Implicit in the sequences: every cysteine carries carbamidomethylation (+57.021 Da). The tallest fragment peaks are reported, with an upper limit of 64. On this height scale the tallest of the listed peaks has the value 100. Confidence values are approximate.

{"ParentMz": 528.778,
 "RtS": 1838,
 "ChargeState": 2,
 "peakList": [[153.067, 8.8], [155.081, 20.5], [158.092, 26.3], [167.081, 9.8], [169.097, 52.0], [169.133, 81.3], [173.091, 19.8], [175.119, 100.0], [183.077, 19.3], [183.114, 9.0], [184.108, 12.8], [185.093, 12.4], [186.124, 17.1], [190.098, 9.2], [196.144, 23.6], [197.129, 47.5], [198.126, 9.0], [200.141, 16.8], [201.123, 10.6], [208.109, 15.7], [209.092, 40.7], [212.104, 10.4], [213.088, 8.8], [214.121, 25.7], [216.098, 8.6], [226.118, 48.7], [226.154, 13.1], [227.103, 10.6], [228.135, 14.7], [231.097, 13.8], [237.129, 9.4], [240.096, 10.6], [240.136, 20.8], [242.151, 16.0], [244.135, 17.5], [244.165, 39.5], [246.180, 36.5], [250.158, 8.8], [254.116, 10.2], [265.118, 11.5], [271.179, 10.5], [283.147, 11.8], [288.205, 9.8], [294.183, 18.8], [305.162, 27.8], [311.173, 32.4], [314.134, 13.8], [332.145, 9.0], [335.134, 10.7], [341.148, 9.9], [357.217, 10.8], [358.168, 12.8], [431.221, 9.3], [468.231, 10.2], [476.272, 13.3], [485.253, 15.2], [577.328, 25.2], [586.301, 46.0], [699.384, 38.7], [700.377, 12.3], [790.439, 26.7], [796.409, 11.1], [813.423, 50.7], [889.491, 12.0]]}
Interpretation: DKNITYFR 99%
Modified residues: none
Monoisotopic mass: 1055.5400 Da
Share of listed intensity explained: 30%
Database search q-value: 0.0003
Source protein: Cholesterol side-chain cleavage enzyme, mitochondrial (CYP11A1, P05108)
Position in protein: 444-451
Neutral mass: 1055.541 Da
Explained peaks:
y1-NH3	158.09
y1	175.12
b2-H2O	226.12
b2-NH3	227.10
y2-NH3	305.16
b3-NH3	341.15
b3	358.17
y3-NH3	468.23
y3	485.25
y4	586.30
y5	699.38
y6-NH3	796.41
y6	813.42

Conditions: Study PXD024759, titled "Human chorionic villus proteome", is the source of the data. The sample under study is from Homo sapiens. Protein cleavage by trypsin. Mass spectrometer: Q Exactive.